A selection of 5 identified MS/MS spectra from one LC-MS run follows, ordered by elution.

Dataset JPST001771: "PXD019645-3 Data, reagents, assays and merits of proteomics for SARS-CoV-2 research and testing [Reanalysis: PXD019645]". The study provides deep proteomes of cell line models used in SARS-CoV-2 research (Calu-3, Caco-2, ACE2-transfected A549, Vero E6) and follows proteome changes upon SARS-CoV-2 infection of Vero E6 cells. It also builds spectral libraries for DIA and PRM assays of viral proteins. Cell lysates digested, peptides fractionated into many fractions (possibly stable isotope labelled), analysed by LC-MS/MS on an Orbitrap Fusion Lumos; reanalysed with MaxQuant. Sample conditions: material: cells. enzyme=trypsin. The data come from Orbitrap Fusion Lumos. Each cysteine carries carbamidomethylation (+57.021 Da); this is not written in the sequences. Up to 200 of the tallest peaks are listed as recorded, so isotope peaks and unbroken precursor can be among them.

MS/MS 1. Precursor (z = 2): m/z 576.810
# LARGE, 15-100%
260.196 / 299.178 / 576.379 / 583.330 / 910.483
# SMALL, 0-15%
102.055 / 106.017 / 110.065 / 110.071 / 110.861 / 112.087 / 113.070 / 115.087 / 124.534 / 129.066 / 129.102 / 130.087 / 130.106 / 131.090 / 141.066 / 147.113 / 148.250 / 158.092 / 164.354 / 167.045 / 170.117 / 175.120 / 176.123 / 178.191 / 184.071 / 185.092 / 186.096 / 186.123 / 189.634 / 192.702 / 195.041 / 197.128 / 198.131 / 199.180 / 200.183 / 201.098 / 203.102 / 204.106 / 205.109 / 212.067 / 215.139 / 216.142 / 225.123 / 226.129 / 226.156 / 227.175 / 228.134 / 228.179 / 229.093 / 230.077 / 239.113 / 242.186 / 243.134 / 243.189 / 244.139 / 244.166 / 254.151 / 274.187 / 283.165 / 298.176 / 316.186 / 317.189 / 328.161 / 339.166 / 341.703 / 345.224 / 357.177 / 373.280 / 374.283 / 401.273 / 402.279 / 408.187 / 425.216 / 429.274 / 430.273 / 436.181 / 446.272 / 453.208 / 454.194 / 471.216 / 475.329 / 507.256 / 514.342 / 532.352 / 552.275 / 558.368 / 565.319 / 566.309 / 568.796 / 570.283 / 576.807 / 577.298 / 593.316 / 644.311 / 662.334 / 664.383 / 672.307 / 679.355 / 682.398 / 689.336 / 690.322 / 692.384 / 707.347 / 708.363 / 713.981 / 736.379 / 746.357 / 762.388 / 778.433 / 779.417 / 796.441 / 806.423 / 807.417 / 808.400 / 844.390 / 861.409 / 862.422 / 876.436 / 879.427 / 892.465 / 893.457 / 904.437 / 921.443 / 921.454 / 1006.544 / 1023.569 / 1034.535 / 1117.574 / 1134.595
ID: ELNNVHTAVR
Conf.: 0.99
Share of listed intensity explained: 32%; Bonds covered: 9 of 9
Ion assignments:
a1 102.055
H immonium 110.071
R-NH3 immonium 112.087
y1-NH3 158.092
y1 175.120
y1 13C 176.123
internal NN-CO 201.098
a2 215.139
a2 13C 216.142
b2-H2O 225.123
internal LN 228.134
internal NN 229.093
internal HT 239.113
b2 243.134
b2 13C 244.139
y2 274.187
y5-H2O 2+ 283.165
internal NNV 328.161
b3-H2O 339.166
y6 2+ 341.703
y3 345.224
b3 357.177
y4 446.272
b4-H2O 453.208
b4-NH3 454.194
b4 471.216
b5-H2O 552.275
y5-H2O 565.319
y5-NH3 566.309
b5 570.283
parent 2+ 576.807
y5 583.330
y6-H2O 664.383
a6 679.355
y6 682.398
b6-H2O 689.336
b6-NH3 690.322
b6 707.347
y7-H2O 778.433
y7-NH3 779.417
y7 796.441
b7 808.400
b8 879.427
y8-H2O 892.465
y8-NH3 893.457
y8 910.483
y9-NH3 1006.544
y9 1023.569

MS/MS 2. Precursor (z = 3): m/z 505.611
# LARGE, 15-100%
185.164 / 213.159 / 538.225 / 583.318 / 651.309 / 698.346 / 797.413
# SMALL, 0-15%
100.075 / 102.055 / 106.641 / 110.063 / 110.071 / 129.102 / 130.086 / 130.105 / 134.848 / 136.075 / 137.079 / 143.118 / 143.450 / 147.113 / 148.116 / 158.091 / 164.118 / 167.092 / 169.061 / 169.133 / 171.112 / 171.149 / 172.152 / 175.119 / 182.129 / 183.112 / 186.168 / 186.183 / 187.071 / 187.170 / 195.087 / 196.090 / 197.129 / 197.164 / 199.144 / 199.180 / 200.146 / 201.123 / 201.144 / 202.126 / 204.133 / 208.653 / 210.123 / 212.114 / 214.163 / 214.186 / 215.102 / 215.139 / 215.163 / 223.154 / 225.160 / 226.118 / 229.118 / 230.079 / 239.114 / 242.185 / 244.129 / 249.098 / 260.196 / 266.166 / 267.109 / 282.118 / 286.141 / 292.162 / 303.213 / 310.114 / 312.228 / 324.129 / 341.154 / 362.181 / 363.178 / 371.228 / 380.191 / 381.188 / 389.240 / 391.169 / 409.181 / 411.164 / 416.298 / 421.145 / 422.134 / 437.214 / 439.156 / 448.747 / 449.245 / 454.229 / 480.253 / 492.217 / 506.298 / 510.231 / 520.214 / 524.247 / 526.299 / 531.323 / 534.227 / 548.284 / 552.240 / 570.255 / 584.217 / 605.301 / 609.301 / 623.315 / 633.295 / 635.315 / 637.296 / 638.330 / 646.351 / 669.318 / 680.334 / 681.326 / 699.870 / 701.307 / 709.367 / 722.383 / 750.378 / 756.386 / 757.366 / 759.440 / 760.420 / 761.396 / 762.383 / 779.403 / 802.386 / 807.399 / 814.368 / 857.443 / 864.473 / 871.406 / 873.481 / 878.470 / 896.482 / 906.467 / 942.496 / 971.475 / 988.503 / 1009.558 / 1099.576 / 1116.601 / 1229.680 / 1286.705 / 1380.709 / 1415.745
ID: VEGIKDNLDDIKR
Conf.: 0.90
Share of listed intensity explained: 7%; Bonds covered: 12 of 12
Ion assignments:
E immonium 102.055
y1-NH3 158.091
y1 175.119
a2 201.123
a2 13C 202.126
y3 2+ 208.653
b2 229.118
y4 2+ 266.166
b3 286.141
y2 303.213
y3 416.298
y4 531.323
y5 646.351
y12-NH3 2+ 699.870
b7 756.386
y6 759.440
y7 873.481
y8-NH3 971.475
y8 988.503
y9-NH3 1099.576
y9 1116.601
y10 1229.680
y11 1286.705
y12 1415.745

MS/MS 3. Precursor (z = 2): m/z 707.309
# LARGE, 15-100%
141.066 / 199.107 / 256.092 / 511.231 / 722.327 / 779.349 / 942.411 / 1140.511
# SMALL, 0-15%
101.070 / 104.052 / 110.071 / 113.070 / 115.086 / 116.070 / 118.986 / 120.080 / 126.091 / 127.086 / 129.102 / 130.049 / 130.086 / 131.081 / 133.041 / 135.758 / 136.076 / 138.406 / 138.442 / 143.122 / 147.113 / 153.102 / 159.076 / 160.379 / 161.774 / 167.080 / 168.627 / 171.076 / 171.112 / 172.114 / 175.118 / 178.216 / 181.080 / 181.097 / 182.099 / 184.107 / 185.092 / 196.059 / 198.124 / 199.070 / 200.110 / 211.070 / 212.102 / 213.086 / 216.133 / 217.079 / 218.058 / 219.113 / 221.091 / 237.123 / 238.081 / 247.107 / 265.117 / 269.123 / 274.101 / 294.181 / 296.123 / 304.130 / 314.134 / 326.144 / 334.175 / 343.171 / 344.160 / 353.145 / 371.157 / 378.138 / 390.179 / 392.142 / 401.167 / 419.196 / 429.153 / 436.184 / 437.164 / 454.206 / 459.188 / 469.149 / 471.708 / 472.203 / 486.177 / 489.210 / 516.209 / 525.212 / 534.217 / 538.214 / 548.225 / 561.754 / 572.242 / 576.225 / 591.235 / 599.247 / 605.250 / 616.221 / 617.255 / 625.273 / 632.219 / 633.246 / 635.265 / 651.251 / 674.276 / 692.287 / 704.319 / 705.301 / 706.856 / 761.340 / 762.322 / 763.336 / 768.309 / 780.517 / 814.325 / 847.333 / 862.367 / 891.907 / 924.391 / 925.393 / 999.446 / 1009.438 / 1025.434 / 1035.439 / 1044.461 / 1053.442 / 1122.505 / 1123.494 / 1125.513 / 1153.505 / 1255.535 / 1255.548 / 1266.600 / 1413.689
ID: GTDPTYGPNGCFK
Conf.: 0.99
Share of listed intensity explained: 80%; Bonds covered: 11 of 12
Ion assignments:
F immonium 120.080
y1-H2O 129.102
y1-NH3 130.086
a2 131.081
C(cam) immonium 133.041
Y immonium 136.076
b2-H2O 141.066
y1 147.113
b2 159.076
internal PT-CO 171.112
internal PT-CO 13C 172.114
internal PT-H2O 181.097
internal PT-H2O 13C 182.099
internal PN-CO 184.107
internal DP-CO 185.092
internal TD-H2O 199.070
internal PT 199.107
internal PT 13C 200.110
internal PN 212.102
internal DP 213.086
internal TD 217.079
internal GC 218.058
internal YG 221.091
internal TY-CO 237.123
internal TY-H2O 247.107
b3-H2O 256.092
internal TY 265.117
internal GPN 269.123
b3 274.101
y2 294.181
internal TDP-H2O 296.123
internal TDP 314.134
internal GPNG 326.144
b4-H2O 353.145
b4 371.157
y7 2+ 390.179
internal PNGC 429.153
y3 454.206
y8 2+ 471.708
b5 472.203
y4 511.231
y10-H2O 2+ 561.754
internal PNGCF 576.225
b6-H2O 617.255
y5 625.273
b6 635.265
b7-H2O 674.276
b7 692.287
y6-NH3 705.301
y6 722.327
y7-NH3 762.322
y7 779.349
y8-NH3 925.393
y8 942.411
y10-H2O 1122.505
y10-NH3 1123.494
y10 1140.511
y11 1255.535

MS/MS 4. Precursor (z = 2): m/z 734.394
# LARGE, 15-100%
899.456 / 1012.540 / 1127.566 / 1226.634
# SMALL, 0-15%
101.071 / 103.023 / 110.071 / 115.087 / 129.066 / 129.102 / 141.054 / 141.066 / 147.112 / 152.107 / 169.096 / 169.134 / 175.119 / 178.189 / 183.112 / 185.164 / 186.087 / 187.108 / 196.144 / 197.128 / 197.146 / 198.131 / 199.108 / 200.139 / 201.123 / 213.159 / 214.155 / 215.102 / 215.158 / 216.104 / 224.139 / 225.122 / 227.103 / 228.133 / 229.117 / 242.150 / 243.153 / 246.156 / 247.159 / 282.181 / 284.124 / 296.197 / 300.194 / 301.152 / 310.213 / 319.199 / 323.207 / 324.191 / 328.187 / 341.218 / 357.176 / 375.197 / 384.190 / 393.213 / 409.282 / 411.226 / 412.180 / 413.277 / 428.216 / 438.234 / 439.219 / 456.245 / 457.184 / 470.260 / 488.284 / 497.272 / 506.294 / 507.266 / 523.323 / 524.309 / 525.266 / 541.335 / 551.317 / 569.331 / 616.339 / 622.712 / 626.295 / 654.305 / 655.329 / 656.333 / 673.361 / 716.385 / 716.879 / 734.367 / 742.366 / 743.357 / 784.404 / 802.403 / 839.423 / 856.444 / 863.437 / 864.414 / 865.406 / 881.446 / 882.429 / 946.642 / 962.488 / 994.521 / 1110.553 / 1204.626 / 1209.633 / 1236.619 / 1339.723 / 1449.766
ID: QLVDIPEGQLEAR
Conf.: 0.99
Share of listed intensity explained: 85%; Bonds covered: 12 of 12
Ion assignments:
a1 101.071
y1 175.119
internal LV-CO 185.164
internal GQ 186.087
internal VD-CO 187.108
internal PE-CO 199.108
internal DI-CO 201.123
internal LV 213.159
a2 214.155
internal VD 215.102
a2 13C 215.158
internal VD 13C 216.104
b2-H2O 224.139
b2-NH3 225.122
internal PE 227.103
internal DI 229.117
b2 242.150
b2 13C 243.153
y2 246.156
y2 13C 247.159
internal PEG 284.124
b3-H2O 323.207
b3-NH3 324.191
internal LVD 328.187
b3 341.218
y3 375.197
internal PEGQ 412.180
internal EGQL 428.216
b4-H2O 438.234
b4-NH3 439.219
b4 456.245
y4 488.284
internal PEGQL 525.266
a5 541.335
b5-H2O 551.317
b5 569.331
y5 616.339
internal PEGQLE 654.305
y6-NH3 656.333
y6 673.361
y7 802.403
y8-H2O 881.446
y8-NH3 882.429
y8 899.456
b9-H2O 962.488
y9-H2O 994.521
y9 1012.540
y10 1127.566
b11-H2O 1204.626
y11 1226.634
y12 1339.723

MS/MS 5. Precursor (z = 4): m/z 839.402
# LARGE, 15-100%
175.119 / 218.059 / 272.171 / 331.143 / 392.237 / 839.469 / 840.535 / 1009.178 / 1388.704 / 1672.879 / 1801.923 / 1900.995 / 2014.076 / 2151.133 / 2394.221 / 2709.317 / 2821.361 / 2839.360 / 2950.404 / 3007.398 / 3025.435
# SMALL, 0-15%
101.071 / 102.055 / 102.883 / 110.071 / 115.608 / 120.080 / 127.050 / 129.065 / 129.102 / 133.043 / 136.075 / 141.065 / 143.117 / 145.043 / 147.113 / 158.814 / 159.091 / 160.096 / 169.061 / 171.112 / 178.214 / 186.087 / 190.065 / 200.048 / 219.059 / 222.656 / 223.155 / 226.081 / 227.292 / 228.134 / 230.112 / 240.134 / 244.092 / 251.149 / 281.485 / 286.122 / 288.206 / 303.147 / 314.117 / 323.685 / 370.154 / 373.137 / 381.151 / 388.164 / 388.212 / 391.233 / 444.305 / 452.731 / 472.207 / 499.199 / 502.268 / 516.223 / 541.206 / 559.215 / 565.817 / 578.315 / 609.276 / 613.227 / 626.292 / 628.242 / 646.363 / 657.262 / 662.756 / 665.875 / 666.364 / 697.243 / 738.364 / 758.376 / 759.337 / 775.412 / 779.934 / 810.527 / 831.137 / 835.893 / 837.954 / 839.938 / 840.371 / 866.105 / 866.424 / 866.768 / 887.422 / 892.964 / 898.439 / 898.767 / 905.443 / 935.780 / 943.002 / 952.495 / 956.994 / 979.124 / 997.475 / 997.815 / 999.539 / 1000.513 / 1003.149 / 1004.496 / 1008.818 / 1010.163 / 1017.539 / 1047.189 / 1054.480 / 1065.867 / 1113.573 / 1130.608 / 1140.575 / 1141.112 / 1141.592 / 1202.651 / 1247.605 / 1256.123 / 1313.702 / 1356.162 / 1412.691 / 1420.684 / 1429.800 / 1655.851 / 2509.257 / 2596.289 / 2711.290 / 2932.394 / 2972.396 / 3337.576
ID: CGLGQENSDNEHLVENEVSLLLEESDLRR
Conf.: 0.99
Share of listed intensity explained: 59%; Bonds covered: 23 of 28
Ion assignments:
Q immonium 101.071
E immonium 102.055
H immonium 110.071
a1 133.043
internal GL-CO 143.117
internal GL 171.112
y1 175.119
internal GQ 186.087
a2 190.065
b2-H2O 200.048
b2 218.059
y3 2+ 222.656
internal HL-CO 223.155
internal EN-H2O 226.081
internal GLG 228.134
internal EN 244.092
internal HL 251.149
a3 303.147
y5 2+ 323.685
b3 331.143
b4-H2O 370.154
internal ENE 373.137
internal NEH 381.151
b4 388.164
y6 2+ 388.212
y3 444.305
y7 2+ 452.731
internal VENE 472.207
b5-NH3 499.199
b5 516.223
y9 2+ 565.817
b6-NH3 628.242
y5 646.363
b12-NH3 2+ 662.756
y11 2+ 665.875
y6-NH3 758.376
y6 775.412
y13 2+ 779.934
y22 3+ 866.105
y7-NH3 887.422
y15-NH3 2+ 892.964
y8-NH3 1000.513
y26 3+ 1008.818
y8 1017.539
y9-NH3 1113.573
y9 1130.608
y19 2+ 1140.575
y11-NH3 1313.702
y12 1429.800
y14-NH3 1655.851
y14 1672.879
y15 1801.923
y16 1900.995
y17 2014.076
y18 2151.133
y20 2394.221
y21 2509.257
y22 2596.289
y24-H2O 2821.361
y24 2839.360
y25-NH3 2950.404